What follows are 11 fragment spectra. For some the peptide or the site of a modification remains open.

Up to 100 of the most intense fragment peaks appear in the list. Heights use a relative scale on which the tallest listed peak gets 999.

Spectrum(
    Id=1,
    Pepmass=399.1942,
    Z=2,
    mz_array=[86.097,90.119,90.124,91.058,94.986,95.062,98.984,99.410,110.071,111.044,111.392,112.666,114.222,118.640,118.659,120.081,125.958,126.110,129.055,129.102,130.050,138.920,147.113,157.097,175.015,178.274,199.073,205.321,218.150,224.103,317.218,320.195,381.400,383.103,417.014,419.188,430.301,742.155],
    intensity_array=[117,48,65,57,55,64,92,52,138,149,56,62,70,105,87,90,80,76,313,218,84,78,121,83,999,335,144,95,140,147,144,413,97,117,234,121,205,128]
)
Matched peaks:
L/I immonium 86.097
y1-H2O 129.102
b1 130.050
y1 147.113
b2-H3PO4 199.073
y2 218.150
y3 317.218
y4 430.301
Shortlist:
* [+42.0106]-SS[+79.9663]AIVAK 0.60
* [+42.0106]-S[+79.9663]SAIVAK 0.40
The site of the modification is ambiguous.

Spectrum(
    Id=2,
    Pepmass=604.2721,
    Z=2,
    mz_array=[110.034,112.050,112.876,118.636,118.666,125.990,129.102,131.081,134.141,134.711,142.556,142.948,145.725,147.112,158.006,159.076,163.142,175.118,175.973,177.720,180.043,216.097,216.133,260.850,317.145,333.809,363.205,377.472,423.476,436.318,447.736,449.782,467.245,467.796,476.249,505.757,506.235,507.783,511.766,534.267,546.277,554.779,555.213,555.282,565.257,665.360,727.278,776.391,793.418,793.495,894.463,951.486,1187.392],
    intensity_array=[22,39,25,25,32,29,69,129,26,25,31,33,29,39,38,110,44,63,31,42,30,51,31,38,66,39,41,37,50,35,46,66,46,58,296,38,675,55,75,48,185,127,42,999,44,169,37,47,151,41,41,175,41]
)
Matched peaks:
y1-H2O 129.102
a2 131.081
y1 147.112
b2 159.076
b3 216.097
y2-H2O 216.133
b4 317.145
y3-H2O 363.205
y8-H3PO4²⁺ 447.736
y9-H3PO4²⁺ 476.249
y10-H3PO4²⁺ 511.766
precursor-H3PO4²⁺ 555.282
y6-H3PO4 665.360
y7-H3PO4 793.418
y8-H3PO4 894.463
y9-H3PO4 951.486
Shortlist:
* SAGTQS[+79.9663]SKFSK 0.45
* SAGTQSS[+79.9663]KFSK 0.35
* SAGTQSSKFS[+79.9663]K 0.15
The site of the modification is ambiguous.

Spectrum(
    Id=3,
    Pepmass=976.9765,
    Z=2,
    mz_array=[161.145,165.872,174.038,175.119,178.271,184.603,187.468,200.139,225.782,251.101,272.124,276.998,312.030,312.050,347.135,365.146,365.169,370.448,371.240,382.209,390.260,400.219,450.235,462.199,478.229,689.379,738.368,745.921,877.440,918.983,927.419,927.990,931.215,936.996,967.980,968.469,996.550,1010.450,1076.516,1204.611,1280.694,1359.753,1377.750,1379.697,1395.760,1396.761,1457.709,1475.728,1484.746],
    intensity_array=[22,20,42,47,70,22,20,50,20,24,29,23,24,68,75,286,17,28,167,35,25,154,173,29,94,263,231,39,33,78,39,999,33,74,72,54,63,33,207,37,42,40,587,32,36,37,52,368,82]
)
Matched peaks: nothing assigned
Shortlist: unidentified

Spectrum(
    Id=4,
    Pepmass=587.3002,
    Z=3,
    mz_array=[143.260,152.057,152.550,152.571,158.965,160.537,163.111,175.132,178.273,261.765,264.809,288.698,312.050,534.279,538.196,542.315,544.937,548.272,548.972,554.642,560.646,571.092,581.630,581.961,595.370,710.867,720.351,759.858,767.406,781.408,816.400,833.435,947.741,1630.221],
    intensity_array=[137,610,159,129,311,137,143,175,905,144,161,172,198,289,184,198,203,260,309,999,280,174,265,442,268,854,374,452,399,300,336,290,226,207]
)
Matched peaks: nothing assigned
Shortlist: unassigned

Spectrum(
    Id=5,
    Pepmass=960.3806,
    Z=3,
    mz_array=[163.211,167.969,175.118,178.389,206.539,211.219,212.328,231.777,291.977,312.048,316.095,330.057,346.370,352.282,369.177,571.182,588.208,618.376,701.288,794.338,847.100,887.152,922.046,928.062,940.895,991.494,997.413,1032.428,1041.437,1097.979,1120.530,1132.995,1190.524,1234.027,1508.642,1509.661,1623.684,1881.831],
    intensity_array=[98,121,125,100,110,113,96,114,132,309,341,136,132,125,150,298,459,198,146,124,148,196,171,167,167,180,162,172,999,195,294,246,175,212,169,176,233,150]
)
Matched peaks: nothing assigned
Shortlist: unassigned

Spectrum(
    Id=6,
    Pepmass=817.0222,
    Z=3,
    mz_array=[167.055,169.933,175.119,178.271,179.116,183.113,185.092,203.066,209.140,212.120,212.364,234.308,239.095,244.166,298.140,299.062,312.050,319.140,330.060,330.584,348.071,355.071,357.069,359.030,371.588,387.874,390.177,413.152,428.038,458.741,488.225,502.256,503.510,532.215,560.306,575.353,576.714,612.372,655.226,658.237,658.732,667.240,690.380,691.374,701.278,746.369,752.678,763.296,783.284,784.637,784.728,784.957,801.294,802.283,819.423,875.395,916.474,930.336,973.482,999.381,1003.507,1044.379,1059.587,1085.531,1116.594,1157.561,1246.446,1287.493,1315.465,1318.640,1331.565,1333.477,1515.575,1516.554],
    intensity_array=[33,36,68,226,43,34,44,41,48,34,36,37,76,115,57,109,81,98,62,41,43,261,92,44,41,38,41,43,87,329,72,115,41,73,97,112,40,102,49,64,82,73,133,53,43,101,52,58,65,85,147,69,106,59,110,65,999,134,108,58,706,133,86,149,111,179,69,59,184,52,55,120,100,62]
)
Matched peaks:
y1 175.119
y3-H2O²⁺ 179.116
int SP 185.092
int SD 203.066
y8²⁺ 458.741
b4-H3PO4 488.225
y9²⁺ 502.256
y5 575.353
b5-H2O 655.226
b11-H2O²⁺ 658.237
b11-NH3²⁺ 658.732
b11²⁺ 667.240
y6 690.380
y6 13C 691.374
b6-H2O 783.284
b6 801.294
y7 819.423
y8 916.474
b7 930.336
y9 1003.507
b8 1044.379
y10 1116.594
b10 1246.446
b11-H2O 1315.465
y12 1318.640
b11 1333.477
b13-H2O 1515.575
b13-NH3 1516.554
Shortlist:
* RDS[+79.9663]FSQENSDSLSPEDSILSR 0.90
* RDSFS[+79.9663]QENSDSLSPEDSILSR 0.05
The site of the modification is ambiguous.

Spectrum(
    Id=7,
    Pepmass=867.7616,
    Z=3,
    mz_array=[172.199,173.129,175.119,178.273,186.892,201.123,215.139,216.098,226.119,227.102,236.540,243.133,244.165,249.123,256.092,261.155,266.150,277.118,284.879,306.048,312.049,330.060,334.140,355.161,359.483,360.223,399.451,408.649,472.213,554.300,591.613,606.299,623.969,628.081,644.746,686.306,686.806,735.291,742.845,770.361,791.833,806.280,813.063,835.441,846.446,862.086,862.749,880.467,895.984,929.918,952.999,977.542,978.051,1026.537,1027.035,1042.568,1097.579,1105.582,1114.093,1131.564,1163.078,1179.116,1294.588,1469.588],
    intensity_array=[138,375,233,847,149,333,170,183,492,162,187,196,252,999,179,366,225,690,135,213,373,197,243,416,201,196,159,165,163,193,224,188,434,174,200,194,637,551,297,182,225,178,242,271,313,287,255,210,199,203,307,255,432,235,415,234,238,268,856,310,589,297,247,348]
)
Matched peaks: nothing assigned
Shortlist: unknown

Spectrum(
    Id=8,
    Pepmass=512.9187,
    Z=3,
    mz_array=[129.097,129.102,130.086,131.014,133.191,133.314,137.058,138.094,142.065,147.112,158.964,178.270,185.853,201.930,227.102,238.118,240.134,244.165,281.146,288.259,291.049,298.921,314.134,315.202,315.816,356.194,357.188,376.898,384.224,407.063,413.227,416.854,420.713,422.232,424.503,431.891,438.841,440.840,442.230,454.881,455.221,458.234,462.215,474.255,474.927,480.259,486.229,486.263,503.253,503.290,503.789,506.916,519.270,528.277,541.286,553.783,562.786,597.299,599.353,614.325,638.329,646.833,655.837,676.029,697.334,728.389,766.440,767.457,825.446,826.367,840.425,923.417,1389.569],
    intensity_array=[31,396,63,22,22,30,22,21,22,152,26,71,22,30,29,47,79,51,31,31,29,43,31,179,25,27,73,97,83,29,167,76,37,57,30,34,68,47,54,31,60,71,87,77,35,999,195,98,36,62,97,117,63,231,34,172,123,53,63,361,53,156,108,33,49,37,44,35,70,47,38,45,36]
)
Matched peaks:
y1-H2O 129.102
y1-NH3 130.086
y1 147.112
int PE 227.102
int PES 314.134
y3 315.202
b6²⁺ 356.194
b3 357.188
y4-H3PO4 384.224
y8-H3PO4²⁺ 413.227
b7²⁺ 420.713
int KPES 442.230
b8-H2O²⁺ 455.221
a4 458.234
y8²⁺ 462.215
precursor-H3PO4³⁺ 480.259
b4 486.229
precursor-H2O³⁺ 506.916
b9-H2O²⁺ 519.270
b9²⁺ 528.277
b10-H3PO4²⁺ 562.786
b5-NH3 597.299
y6-H3PO4 599.353
b5 614.325
b12-H3PO4²⁺ 646.833
y6 697.334
y7-H3PO4 728.389
y8-H3PO4 825.446
y7 826.367
b7 840.425
y8 923.417
Shortlist:
* RAEEKPESKS[+79.9663]PAK 0.80
* RAEEKPES[+79.9663]KSPAK 0.15
The site of the modification is ambiguous.

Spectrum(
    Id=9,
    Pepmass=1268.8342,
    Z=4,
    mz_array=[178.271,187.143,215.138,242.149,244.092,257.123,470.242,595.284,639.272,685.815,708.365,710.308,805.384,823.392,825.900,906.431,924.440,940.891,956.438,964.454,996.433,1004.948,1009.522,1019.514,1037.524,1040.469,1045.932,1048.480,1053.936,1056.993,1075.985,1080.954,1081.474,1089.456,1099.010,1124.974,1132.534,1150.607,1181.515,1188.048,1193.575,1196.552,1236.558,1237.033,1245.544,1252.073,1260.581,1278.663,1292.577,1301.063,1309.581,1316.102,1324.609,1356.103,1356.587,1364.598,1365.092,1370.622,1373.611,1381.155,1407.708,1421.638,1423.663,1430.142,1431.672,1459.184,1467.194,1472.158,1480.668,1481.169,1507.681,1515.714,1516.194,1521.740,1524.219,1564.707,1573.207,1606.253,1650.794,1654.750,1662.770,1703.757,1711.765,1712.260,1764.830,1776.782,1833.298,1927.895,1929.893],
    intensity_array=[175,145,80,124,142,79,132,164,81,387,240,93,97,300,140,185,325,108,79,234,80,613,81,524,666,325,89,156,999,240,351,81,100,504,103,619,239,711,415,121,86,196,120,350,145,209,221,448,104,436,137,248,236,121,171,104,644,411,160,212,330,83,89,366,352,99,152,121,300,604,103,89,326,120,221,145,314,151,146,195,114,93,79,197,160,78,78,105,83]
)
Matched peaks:
a2 187.143
b2 215.138
int LQ 242.149
int DQ 244.092
int QQ 257.123
y7²⁺ 470.242
b5 595.284
y11²⁺ 685.815
b6 708.365
b7-H2O 805.384
b7 823.392
b14²⁺ 825.900
b8-H2O 906.431
b8 924.440
y15²⁺ 940.891
b16²⁺ 964.454
y17-H3PO4²⁺ 1004.948
a9 1009.522
b9-H2O 1019.514
b9 1037.524
y18-H3PO4²⁺ 1040.469
b18-NH3²⁺ 1048.480
y17²⁺ 1053.936
b18²⁺ 1056.993
y19-H3PO4²⁺ 1075.985
y18²⁺ 1089.456
b19-NH3²⁺ 1099.010
y19²⁺ 1124.974
y20-H3PO4²⁺ 1132.534
b10 1150.607
y20²⁺ 1181.515
y21-H3PO4²⁺ 1196.552
y21-NH3²⁺ 1237.033
y21²⁺ 1245.544
y22-H3PO4²⁺ 1260.581
b11 1278.663
y22-NH3²⁺ 1301.063
y22²⁺ 1309.581
y23-H3PO4²⁺ 1324.609
y23-H2O²⁺ 1364.598
y23-NH3²⁺ 1365.092
y11 1370.622
y23²⁺ 1373.611
y24-H3PO4²⁺ 1381.155
b12 1407.708
y24-NH3²⁺ 1421.638
y24²⁺ 1430.142
y25-H3PO4²⁺ 1431.672
y26-H3PO4²⁺ 1467.194
y25-NH3²⁺ 1472.158
y25²⁺ 1480.668
y25²⁺ 13C 1481.169
y26-NH3²⁺ 1507.681
y26²⁺ 1516.194
b13 1521.740
y27-H3PO4²⁺ 1524.219
y27-NH3²⁺ 1564.707
y27²⁺ 1573.207
b14 1650.794
y28²⁺ 1654.750
y29-H3PO4²⁺ 1662.770
y29²⁺ 1711.765
y29²⁺ 13C 1712.260
b15 1764.830
y31²⁺ 1833.298
b16 1927.895
Shortlist:
* TIDQHLDTILQENENYNATLQQQLAAPETNQS[+79.9663]PC[+57.0215]SSPFYSNRR 0.75
* TIDQHLDTILQENENYNATLQQQLAAPET[+79.9663]NQSPC[+57.0215]SSPFYSNRR 0.25
The site of the modification is ambiguous.

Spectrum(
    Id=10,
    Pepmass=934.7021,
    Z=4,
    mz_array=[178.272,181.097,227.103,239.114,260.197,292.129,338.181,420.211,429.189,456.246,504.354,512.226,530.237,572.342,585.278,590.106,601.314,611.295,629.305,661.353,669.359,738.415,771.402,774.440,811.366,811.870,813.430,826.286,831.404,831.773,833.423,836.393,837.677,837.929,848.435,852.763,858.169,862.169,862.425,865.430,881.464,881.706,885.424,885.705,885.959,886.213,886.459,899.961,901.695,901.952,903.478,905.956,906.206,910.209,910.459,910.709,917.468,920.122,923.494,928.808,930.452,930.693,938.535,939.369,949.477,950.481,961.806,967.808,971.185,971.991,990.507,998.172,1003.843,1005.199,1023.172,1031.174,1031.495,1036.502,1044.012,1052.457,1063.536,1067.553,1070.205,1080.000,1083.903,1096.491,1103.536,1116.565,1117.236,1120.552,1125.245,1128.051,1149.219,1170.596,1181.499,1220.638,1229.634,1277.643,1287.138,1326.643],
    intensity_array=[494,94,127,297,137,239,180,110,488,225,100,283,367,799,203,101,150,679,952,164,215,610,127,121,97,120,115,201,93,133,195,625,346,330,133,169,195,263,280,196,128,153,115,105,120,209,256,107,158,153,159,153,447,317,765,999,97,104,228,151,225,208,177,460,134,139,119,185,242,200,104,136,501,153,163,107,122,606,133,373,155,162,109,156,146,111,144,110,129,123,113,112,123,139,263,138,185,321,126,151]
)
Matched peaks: nothing assigned
Shortlist: none found

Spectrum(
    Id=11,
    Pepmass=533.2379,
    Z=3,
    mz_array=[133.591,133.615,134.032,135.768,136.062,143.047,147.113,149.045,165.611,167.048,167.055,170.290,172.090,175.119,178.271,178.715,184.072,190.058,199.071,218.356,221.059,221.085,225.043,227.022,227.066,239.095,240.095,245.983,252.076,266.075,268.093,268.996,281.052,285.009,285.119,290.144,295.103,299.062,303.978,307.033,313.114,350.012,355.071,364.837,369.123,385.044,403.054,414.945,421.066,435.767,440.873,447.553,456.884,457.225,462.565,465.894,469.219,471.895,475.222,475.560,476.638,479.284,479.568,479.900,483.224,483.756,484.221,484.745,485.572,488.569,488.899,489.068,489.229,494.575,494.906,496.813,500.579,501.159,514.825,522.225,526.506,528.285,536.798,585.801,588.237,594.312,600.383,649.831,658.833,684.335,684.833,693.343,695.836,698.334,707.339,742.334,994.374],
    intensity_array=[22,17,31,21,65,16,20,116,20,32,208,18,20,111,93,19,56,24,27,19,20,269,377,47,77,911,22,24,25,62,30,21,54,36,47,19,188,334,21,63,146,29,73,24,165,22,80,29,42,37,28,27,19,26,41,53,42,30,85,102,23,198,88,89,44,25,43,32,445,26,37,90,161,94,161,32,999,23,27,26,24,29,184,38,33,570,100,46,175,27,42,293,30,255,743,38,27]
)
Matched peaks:
y1 175.119
b2-H3PO4 184.072
b3-H3PO4 313.114
y7²⁺ 435.767
y8²⁺ 479.284
precursor-H3PO4³⁺ 500.579
y9-NH3²⁺ 528.285
y9²⁺ 536.798
y10-NH3²⁺ 585.801
y10²⁺ 594.312
y5 600.383
y11-H2O²⁺ 649.831
y11²⁺ 658.833
y12-H3PO4²⁺ 693.343
y12²⁺ 742.334
Shortlist:
* NS[+79.9663]EDDSNRPISKR 0.99

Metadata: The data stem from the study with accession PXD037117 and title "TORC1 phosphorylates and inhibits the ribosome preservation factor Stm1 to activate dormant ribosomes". Species in the dataset: Saccharomyces cerevisiae and Homo sapiens. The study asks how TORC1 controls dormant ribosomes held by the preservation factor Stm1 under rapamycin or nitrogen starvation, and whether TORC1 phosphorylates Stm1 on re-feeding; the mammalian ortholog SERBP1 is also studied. Data acquired on Orbitrap Fusion Lumos.